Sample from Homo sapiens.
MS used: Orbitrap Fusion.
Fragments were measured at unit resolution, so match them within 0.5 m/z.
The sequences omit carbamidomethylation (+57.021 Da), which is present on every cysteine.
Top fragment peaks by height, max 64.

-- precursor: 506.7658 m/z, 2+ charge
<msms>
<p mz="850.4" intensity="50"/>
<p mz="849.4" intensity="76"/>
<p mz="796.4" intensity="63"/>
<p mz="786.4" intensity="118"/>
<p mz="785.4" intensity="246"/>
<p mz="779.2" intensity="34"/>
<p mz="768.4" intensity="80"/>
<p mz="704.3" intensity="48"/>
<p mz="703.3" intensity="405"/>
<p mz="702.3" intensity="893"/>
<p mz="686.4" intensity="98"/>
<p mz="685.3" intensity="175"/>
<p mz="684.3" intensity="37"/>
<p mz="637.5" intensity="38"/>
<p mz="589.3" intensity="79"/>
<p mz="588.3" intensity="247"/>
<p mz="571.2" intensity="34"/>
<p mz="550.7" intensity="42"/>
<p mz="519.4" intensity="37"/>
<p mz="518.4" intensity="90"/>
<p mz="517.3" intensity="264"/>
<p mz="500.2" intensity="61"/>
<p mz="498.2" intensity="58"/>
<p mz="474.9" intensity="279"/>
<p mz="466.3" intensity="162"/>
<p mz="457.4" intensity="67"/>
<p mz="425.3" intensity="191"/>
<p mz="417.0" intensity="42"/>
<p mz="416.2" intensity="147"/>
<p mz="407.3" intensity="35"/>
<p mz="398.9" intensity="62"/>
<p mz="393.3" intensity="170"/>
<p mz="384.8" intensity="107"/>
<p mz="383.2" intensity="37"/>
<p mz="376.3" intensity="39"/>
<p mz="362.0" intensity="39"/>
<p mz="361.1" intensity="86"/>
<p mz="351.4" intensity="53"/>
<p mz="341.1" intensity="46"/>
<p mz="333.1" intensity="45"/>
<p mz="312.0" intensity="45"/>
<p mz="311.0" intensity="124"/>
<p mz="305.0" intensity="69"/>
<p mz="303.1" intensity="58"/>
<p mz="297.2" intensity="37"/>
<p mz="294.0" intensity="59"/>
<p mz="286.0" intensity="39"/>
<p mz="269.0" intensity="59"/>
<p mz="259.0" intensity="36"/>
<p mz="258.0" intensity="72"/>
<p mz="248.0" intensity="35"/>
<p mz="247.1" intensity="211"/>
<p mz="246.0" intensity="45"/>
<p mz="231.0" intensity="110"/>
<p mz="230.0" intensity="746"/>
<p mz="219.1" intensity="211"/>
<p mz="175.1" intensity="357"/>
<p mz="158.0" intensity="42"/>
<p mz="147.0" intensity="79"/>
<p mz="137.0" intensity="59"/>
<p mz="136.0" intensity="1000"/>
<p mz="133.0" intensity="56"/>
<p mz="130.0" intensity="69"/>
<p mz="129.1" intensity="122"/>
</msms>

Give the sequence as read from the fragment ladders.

Precursor record: m/z 506.7658 | charge 2+ | neutral mass 1011.517 Da.

Stepping through the y ions from the C-terminus, beginning from water plus a proton (19.018):
y1 175.1: +156.1 = R
y2 303.1: +128.0 = K/Q
y3 416.2: +113.1 = L/I
y4 517.3: +101.1 = T
y5 588.3: +71.0 = A
y6 702.3: +114.0 = N
y7 849.4: +147.1 = possibly F, or M(+15.99)
Mass difference, last y ion to MH+: 163.1 = Y

These steps get as far as Y[gap 147.1]NATL(K/Q)R, leaving the gaps open. Any L could be I.

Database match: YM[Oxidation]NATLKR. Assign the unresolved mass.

M[Oxidation] weighs 147.035, for the gap of 147.1.
The peptide's calculated mass is 1011.517 Da.

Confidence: 99%
Explained peaks: y1-NH3 at 158.0; y1 at 175.1; y2 at 303.1; b2 at 311.0; y3 at 416.2; y3 13C at 417.0; y7++ or b3 at 425.3; y4 at 517.3; y4 13C at 518.4; y5 at 588.3; y5 13C at 589.3; y6-H2O at 684.3; y6-NH3 at 685.3; y6-NH3 13C at 686.4; y6 at 702.3; y6 13C at 703.3; y7 at 849.4; y7 13C at 850.4